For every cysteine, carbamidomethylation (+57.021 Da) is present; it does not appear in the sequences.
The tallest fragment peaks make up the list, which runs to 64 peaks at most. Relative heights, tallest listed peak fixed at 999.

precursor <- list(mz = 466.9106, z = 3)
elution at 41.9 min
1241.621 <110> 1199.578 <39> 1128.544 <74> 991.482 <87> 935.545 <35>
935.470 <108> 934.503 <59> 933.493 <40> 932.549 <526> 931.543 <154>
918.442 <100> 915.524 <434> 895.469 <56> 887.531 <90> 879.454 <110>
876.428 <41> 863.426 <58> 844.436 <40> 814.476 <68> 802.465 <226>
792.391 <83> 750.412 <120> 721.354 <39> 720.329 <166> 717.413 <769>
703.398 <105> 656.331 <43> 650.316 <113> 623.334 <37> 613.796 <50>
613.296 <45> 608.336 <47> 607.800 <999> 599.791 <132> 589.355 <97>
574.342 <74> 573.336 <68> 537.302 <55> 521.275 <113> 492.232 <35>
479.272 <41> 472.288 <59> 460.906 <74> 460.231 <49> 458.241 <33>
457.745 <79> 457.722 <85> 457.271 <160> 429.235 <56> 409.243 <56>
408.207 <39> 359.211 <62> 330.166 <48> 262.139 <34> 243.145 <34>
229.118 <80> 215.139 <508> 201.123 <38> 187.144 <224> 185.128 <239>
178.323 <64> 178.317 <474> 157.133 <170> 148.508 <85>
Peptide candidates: {"AISMTEAAAQHIR": "confident"}
Modifications: none; Precursor mass error: +1.0 ppm; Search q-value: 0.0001; Observed mass: 1397.710 Da
Peak assignments: a2 at 157.13; b2 at 185.13; z3 at 409.24; prec-H2O+++ at 460.91; c5 at 521.28; z4 at 537.30; z11++ at 599.79; y11++ at 607.80; z5 at 608.34; c6 at 650.32; z12++ at 656.33; c7 at 721.35; z7 at 750.41; c8 at 792.39; c9 at 863.43; z8 at 879.45; y8 at 895.47; c10 at 991.48; c11 at 1128.54; z11+H at 1199.58; c12 at 1241.62

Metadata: Sample details: organism: Homo sapiens; method: Orbitrap Fusion Lumos, trypsin digest, EThcD. Cleavage enzyme: trypsin. Precursor fragmentation: EThcD.